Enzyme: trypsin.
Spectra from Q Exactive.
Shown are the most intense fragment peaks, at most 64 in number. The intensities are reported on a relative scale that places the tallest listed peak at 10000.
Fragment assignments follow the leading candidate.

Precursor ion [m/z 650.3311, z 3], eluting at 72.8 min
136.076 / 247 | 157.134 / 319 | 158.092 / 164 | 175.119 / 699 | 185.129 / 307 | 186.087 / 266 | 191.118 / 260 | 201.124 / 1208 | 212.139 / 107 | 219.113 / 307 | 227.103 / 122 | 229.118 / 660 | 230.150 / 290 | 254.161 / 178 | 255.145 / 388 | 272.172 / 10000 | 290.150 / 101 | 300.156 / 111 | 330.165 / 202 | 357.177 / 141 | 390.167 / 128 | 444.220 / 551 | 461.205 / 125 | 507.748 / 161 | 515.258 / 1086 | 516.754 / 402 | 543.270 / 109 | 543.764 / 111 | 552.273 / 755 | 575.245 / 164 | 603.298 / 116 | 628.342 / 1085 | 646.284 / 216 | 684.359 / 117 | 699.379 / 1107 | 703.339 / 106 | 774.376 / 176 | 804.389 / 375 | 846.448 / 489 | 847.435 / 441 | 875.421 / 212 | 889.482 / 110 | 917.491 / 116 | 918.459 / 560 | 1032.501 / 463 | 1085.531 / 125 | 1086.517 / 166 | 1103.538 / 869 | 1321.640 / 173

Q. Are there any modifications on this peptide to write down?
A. No reportable modification.

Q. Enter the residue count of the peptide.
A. Length: 18 residues.

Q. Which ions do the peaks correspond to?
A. 136.076 Imm-Y, 157.134 int(AL-CO), 158.092 y1-NH3, 175.119 y1, 185.129 int(AL), 186.087 int(AN), 191.118 int(AF-CO), 201.124 a2, 212.139 int(TK-H2O), 219.113 int(AF), 227.103 int(PE), 229.118 b2, 230.150 int(TK), 254.161 y2-H2O, 255.145 y2-NH3, 272.172 y2, 290.150 int(AFA), 330.165 b3, 357.177 int(LAGD), 390.167 int(PEY), 444.220 y4, 461.205 int(PEYA), 507.748 b9-H2O++, 515.258 y5, 516.754 b9++, 543.270 b10-H2O++, 543.764 b10-NH3++, 552.273 b10++, 575.245 int(PEYAN), 628.342 y6, 646.284 int(PEYANA), 684.359 b6, 699.379 y7, 846.448 y8, 917.491 y9, 918.459 b8, 1032.501 b9, 1085.531 b10-H2O, 1086.517 b10-NH3, 1103.538 b10, 1321.640 b12

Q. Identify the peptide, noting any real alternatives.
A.
  DLTKPEYANAFALAGDPR, 99%

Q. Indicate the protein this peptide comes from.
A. Extracellular solute-binding protein, family 1 (Pden_0829, A1B097), residues 163 to 180.

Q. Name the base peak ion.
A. At m/z 272.172 the ion is y2, which denotes the last 2 residues (PR), charge 1+.

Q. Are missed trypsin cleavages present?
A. None present.